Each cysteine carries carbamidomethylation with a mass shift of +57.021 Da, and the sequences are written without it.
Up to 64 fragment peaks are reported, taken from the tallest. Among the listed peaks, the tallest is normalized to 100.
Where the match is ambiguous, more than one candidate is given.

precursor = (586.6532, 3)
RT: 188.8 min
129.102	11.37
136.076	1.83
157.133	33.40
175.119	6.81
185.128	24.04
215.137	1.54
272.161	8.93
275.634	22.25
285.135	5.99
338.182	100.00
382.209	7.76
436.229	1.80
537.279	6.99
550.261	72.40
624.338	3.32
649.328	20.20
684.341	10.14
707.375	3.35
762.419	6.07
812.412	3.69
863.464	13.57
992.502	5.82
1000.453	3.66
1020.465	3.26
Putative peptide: ALSPGVQLETLVPDYR
Confidence in the match: confident, 99%
Molecular formula: C79H128N20O25
Calculated monoisotopic mass: 1756.9359 Da
Intensity explained: 87%
Cleavages seen: 9 of 15
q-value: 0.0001
From protein: Lipoyl synthase (lipA, Q88DM5)
Protein positions: 174-189
Observed mass: 1756.938 Da
Assigned peaks: 136.08 imm. Y, 157.13 a2, 175.12 y1, 185.13 b2, 215.14 internal TL, 272.16 b3, 275.63 y4++, 338.18 y2, 382.21 internal PGVQ, 550.26 y4, 624.34 internal PGVQLE, 649.33 y5, 762.42 y6, 863.46 y7, 992.50 y8

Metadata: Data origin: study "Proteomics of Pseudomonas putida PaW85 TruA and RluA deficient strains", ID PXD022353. The specimen is from Pseudomonas putida KT2440. Sample conditions: strain: PaW85 (KT2440 isogenic); material: whole cells; genotype: wild type; medium: M9 glucose + casamino acids; time: mid-log phase. Proteins were subjected to digestion with trypsin. Measurements were performed with LTQ Orbitrap XL as the instrument.